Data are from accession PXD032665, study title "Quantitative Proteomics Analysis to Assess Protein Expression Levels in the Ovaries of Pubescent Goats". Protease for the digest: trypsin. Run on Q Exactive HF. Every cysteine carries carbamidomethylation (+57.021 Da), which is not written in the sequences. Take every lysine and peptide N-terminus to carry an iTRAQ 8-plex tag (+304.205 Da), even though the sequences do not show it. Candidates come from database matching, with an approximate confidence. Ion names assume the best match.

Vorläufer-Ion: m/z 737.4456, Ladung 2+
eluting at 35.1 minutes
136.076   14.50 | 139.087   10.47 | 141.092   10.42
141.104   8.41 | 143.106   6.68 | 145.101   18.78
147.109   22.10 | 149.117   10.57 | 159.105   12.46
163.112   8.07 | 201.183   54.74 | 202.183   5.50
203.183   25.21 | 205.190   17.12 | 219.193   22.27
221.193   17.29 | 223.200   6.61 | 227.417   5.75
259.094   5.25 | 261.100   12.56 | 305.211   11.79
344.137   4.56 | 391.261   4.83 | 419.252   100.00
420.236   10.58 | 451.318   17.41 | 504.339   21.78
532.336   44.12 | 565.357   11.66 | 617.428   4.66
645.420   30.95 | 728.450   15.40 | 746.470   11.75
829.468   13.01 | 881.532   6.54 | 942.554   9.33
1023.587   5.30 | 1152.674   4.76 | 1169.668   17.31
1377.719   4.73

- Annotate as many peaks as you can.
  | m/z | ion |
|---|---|
| 451.318 | y1 +K |
| 565.357 | y2 +N |
| 829.468 | y4 +TY |
| 942.554 | y5 +L |
| 419.252 | b1 +N |
| 532.336 | b2 +I |
| 645.420 | b3 +L |
| 746.470 | b4 +T |
| 1023.587 | b6 +YN |
| 391.261 | a1 |
| 504.339 | a2 |
| 617.428 | a3 |
| 728.450 | precursor-18^2 |
| 136.076 | immonium Y |
| 305.211 | tag ion |

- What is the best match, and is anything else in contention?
  NILTYNK
P(correct): 98%

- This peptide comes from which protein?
  Axin interactor, dorsalization-associated protein (AIDA, A0A452DU64), residues 100 to 106.

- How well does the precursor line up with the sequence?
  The deviation from the calculated m/z of 737.4479 is -3.1 ppm.